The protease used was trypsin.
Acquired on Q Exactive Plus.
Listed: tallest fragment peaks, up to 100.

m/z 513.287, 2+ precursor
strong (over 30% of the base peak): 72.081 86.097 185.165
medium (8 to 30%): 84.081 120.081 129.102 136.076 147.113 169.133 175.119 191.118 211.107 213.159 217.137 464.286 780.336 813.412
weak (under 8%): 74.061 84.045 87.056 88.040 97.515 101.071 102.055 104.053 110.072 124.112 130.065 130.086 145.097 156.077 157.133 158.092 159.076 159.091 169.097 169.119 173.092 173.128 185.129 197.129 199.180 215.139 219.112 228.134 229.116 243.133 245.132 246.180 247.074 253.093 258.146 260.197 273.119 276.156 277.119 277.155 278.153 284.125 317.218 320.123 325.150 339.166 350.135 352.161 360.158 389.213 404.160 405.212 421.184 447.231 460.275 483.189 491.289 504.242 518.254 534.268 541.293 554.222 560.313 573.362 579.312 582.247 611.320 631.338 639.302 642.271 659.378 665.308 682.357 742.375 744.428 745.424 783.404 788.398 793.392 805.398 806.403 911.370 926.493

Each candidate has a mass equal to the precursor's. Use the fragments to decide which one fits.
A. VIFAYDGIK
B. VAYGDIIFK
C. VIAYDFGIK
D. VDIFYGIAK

C - VIAYDFGIK. Compare the matched b and y ions: 6 for A, 2 for B, 9 for C and 2 for D.

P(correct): 99%
Marked peaks: {"imm V": 72.081, "imm K-NH3": 84.081, "imm L/I": 86.097, "imm D": 88.040, "imm F": 120.081, "y1-H2O": 129.102, "y1-NH3": 130.086, "imm Y": 136.076, "y1": 147.113, "internal IA-CO": 157.133, "internal IA": 185.129, "a2": 185.165, "b2": 213.159, "y2": 260.197, "y3": 317.218, "internal DFG": 320.123, "internal AYD": 350.135, "y4": 464.286, "internal YDFG": 483.189, "y5": 579.312, "y6": 742.375, "y7": 813.412, "y8": 926.493}
Probably co-isolated: LMDMLMDR/2 at m/z 512.74, with y1 175.119, b2 245.132, b3 360.158, y3 421.184, y4 534.268, y5 665.308, y6 780.336